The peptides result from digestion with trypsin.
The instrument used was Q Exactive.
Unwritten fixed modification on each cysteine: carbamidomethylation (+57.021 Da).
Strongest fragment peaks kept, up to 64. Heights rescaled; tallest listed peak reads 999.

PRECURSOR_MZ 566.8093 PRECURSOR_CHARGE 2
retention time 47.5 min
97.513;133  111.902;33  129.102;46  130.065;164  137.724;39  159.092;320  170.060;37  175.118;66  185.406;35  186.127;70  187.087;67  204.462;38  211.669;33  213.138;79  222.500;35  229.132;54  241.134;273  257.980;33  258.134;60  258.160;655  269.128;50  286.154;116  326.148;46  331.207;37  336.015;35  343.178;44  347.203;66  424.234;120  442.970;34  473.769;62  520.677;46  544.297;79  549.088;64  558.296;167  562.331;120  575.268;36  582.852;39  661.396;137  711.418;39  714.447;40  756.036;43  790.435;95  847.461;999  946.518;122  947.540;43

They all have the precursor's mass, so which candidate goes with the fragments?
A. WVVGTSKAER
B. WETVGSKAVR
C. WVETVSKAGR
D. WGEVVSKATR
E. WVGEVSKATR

Final answer: E, WVGEVSKATR. Matches (b and y ions) = 6 for A, 3 for B, 6 for C, 7 for D and 12 for E.

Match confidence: 99%
Ions assigned:
* 159.09 = imm(W)
* 175.12 = y1
* 258.16 = a2
* 286.15 = b2
* 331.21 = y6++
* 343.18 = b3
* 347.20 = y3
* 424.23 = y8++
* 473.77 = y9++
* 558.30 = precursor-NH3++
* 562.33 = y5
* 661.40 = y6
* 790.44 = y7
* 847.46 = y8
* 946.52 = y9